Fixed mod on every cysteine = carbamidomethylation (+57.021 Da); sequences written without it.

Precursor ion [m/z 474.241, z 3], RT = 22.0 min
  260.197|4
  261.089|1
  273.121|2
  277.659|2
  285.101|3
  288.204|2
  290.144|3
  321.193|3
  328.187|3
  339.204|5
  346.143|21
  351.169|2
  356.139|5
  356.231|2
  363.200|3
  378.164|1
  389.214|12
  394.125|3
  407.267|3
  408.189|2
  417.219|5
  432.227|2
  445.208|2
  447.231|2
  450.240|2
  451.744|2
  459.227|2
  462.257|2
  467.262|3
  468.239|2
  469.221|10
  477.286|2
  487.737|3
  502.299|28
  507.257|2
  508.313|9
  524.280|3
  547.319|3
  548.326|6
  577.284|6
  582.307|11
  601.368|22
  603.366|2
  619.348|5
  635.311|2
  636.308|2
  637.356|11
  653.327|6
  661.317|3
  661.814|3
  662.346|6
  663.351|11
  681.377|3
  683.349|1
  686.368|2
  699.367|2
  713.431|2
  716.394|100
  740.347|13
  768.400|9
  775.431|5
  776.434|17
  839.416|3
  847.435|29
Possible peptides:
  M(ox)HALIVYDDLSK - fairly confident
Modifications: oxidation on M1; Molecular formula: C63H101N15O20S; Theoretical neutral mass: 1419.7068 Da; Explained intensity: 13%; Bond coverage: 7 of 11; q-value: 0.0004; Protein match: ATP synthase subunit alpha (atpA, Q1CWT2); Location: 254-265; Protein's organism: Myxococcus xanthus; Precursor neutral mass: 1419.701 Da
Ions assigned: 462.257 y4; 577.284 y5; 740.347 y6; 839.416 y7; 285.101 b2; 356.139 b3; 469.221 b4; 582.307 b5; 681.377 b6; 468.239 precursor-H2O 3+
Probable second peptide in the scan: VMDVLVDR [z=2] - 290.144 y2; 346.143 b3; 389.214 y3; 502.299 y4; 601.368 y5; 716.394 y6; 847.435 y7

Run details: Origin (species): Myxococcus xanthus DK 1622. Conditions of this sample: strain: DK1622 background; material: cells. The peptides come from proteins digested with trypsin. Fragmentation was carried out by HCD, with Orbitrap Exploris 480 as the instrument.